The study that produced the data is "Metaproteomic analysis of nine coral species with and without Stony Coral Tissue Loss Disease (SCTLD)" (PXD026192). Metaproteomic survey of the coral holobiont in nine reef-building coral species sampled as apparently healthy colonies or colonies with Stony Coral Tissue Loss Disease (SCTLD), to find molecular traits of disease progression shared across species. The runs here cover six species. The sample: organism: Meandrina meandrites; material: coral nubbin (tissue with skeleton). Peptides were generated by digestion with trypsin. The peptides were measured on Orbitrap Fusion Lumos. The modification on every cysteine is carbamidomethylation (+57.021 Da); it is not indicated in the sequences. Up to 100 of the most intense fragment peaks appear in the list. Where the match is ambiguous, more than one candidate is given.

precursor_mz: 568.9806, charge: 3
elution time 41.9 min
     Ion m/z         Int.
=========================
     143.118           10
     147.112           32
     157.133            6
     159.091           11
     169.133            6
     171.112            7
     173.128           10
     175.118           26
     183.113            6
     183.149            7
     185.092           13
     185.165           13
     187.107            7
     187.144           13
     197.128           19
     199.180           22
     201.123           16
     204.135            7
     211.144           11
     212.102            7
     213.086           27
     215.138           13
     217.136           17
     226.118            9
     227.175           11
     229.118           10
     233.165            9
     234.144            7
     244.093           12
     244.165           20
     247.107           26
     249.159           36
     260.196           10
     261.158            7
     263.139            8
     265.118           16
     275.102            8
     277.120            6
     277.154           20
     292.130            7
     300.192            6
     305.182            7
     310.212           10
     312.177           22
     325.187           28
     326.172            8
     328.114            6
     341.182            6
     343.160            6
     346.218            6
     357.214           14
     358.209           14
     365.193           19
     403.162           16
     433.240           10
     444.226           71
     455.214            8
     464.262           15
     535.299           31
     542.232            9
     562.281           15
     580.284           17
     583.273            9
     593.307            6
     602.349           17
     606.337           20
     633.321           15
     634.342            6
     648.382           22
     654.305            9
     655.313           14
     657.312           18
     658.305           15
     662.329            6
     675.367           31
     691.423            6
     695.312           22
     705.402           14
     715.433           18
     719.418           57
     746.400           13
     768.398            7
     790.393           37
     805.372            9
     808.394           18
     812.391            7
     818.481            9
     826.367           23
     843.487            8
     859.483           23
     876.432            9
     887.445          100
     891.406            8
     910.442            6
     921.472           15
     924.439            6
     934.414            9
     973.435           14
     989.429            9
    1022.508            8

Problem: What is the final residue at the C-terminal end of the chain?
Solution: K (lysine).

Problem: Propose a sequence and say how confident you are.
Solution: LNHVAIAVPDLEQASK - 99%

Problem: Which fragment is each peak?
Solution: y_8 at 887.445 | y_8++ at 444.226 | b_7 at 719.418 | y_7 at 790.393 | y_1 at 147.112 | b_5 at 535.299 | y_6 at 675.367 | b_6 at 648.382 | b_3 at 365.193 | b_4 at 464.262 | y_5 at 562.281 | y_4 at 433.240 | PDLEQA internal at 654.305 | b_8 at 818.481 | PDLEQ internal at 583.273 | PDLE internal at 455.214 | PDL internal at 326.172 | y_2 at 234.144 | y_3 at 305.182 | a_7 at 691.423

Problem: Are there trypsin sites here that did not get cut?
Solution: None.

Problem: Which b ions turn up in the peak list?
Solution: b3, b4, b5, b6, b7 and b8.